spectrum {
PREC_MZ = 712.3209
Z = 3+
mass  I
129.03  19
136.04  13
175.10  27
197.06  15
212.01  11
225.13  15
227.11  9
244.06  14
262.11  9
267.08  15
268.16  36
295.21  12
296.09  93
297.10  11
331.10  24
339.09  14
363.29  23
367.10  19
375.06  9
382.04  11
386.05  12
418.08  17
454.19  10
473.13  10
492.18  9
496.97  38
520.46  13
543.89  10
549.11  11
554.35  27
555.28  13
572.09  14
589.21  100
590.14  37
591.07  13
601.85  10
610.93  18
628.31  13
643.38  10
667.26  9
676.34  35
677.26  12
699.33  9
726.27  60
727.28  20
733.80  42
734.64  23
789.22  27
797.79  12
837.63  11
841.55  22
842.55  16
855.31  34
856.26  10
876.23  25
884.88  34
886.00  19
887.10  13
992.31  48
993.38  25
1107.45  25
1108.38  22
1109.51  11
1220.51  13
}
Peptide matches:
1) (-nh3)-QLAASSQDMIDHEHPESTR (0.99)
Mods: ammonia loss on the N-terminus
Formula: C87H135N27O34S
Mass error: +1.1 ppm
Explained intensity: 65%
Bonds covered: 15 of 18
Protein's organism: Rattus norvegicus
Precursor neutral mass: 2133.941 Da
Peak assignments:
y1+: 175.10
a2+: 197.06
b2+: 225.13
a3+: 268.16
y5++: 295.21
b3+: 296.09
a4+: 339.09
b4+: 367.10
b5+: 454.19
y4+: 492.18
y8++: 496.97
y9++: 554.35
y5+: 589.21
y5+ isotope: 590.14
y10-H2O++: 601.85
y10++: 610.93
y11-H2O++: 667.26
y11++: 676.34
y6+: 726.27
y6+ isotope: 727.28
y12++: 733.80
y13++: 797.79
y14++: 841.55
y7+: 855.31
y7+ isotope: 856.26
y15++: 884.88
y8+: 992.31
y8+ isotope: 993.38
y9+: 1107.45
y9+ isotope: 1108.38
y10+: 1220.51

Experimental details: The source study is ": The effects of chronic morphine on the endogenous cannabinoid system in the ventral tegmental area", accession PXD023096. The specimen is from Rattus norvegicus. Instrument of acquisition: Orbitrap Fusion Lumos. Fragment m/z values are accurate only to about 0.5.